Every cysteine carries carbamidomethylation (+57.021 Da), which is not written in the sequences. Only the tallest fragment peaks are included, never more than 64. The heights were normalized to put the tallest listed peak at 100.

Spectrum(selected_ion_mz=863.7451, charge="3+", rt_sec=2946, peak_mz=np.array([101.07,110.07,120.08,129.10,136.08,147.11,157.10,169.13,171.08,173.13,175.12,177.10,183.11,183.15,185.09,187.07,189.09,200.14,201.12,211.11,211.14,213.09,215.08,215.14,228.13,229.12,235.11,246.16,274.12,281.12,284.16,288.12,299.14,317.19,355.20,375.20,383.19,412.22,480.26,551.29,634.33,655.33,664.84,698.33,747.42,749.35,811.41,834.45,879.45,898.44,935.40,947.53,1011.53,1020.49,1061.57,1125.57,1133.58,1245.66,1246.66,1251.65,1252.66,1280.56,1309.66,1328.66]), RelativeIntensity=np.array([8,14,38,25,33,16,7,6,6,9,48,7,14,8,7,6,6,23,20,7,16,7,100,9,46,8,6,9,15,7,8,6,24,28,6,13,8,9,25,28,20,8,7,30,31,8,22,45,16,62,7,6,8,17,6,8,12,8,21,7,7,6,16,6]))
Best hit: LNFSGETLDSTDPSNLSLM[Oxidation]AYAAR
Probability: 99%
Modified residues: oxidation on M19
Calculated mass: 2588.2064 Da
Cleavages seen: 14 of 23
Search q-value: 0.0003
Observed mass: 2588.213 Da
Peak identities:
y1: 175.12
y2: 246.16
y3: 317.19
y4: 480.26
y5: 551.29
y6: 698.33
y7: 811.41
y8: 898.44
y9: 1011.53
y10: 1125.57
y12: 1309.66
y12^2: 655.33
b2: 228.13
b3: 375.20
b7: 749.35
b12: 1280.56
y6-CH4SO: 634.33
y7-CH4SO: 747.42
y8-CH4SO: 834.45
y9-CH4SO: 947.53
y10-CH4SO: 1061.57
y12-CH4SO: 1245.66
b2-NH3: 211.11
a2: 200.14
PS-CO internal: 157.10
ST-H2O internal: 171.08
LS-CO internal: 173.13
LS-H2O internal: 183.11
PS internal: 185.09
GE internal: 187.07
ST internal: 189.09
LS internal: 201.12
DP internal: 213.09
TL internal: 215.14
LD internal: 229.12
FS internal: 235.11
PSN-H2O internal: 281.12
GET internal: 288.12
PSN internal: 299.14
PSNL internal: 412.22
Imm-F: 120.08
Imm-Y: 136.08

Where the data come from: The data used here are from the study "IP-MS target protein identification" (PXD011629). Sample conditions: material: SDS-PAGE gel band of immunoprecipitate; treatment: immunoprecipitation with monoclonal antibody; extract: antibody pull-down, in-gel digest. Enzyme: trypsin. Fragmentation: HCD.